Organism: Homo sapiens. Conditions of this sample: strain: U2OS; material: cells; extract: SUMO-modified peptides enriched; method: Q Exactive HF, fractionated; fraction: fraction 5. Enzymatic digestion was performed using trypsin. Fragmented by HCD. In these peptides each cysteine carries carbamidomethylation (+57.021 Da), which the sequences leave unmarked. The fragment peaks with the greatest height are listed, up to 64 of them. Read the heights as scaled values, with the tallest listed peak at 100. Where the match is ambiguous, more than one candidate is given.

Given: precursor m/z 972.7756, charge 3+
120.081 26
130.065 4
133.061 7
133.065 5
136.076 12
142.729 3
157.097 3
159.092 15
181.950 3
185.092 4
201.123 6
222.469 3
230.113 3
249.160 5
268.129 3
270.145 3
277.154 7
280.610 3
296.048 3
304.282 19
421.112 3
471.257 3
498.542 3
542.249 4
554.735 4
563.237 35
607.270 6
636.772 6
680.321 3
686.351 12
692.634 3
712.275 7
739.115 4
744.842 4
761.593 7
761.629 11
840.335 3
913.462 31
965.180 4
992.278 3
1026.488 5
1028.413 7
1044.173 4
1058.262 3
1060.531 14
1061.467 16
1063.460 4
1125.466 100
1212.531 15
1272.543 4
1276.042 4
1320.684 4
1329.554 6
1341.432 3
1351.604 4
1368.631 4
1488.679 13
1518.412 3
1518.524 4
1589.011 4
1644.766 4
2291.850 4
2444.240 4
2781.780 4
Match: YIPPNTPENFWEVGFPSTQTCM(+15.99)ER, 0.90
PTMs: oxidation on M22
Monoisotopic mass: 2915.2895 Da
Precursor error: +5.3 ppm
Explained intensity: 56%
Cleavages seen: 11 of 23
Protein match: DNA endonuclease RBBP8 (RBBP8, Q99708)
Residues: 842-865
Organism: Homo sapiens
Explained peaks:
120.081 26 imm(F)
130.065 4 ?
133.061 7 ?
133.065 5 ?
136.076 12 imm(Y)
142.729 3 ?
157.097 3 internal VG
159.092 15 imm(W)
181.950 3 ?
185.092 4 internal PS
201.123 6 ?
222.469 3 ?
230.113 3 internal TQ
249.160 5 a2
268.129 3 ?
270.145 3 ?
277.154 7 b2
280.610 3 ?
296.048 3 ?
304.282 19 ?
421.112 3 ?
471.257 3 b4
498.542 3 ?
542.249 4 ?
554.735 4 ?
563.237 35 y9++
607.270 6 ?
636.772 6 y10++
680.321 3 ?
686.351 12 b6
692.634 3 ?
712.275 7 y5
739.115 4 ?
744.842 4 ?
761.593 7 ?
761.629 11 ?
840.335 3 y6
913.462 31 ?
965.180 4 ?
992.278 3 ?
1026.488 5 b9
1028.413 7 y8
1044.173 4 ?
1058.262 3 ?
1060.531 14 ?
1061.467 16 y9-CH4SO
1063.460 4 ?
1125.466 100 y9
1212.531 15 ?
1272.543 4 y10
1276.042 4 ?
1320.684 4 ?
1329.554 6 y11
1341.432 3 ?
1351.604 4 ?
1368.631 4 ?
1488.679 13 b12
1518.412 3 ?
1518.524 4 ?
1589.011 4 ?
1644.766 4 b14
2291.850 4 ?
2444.240 4 ?
2781.780 4 ?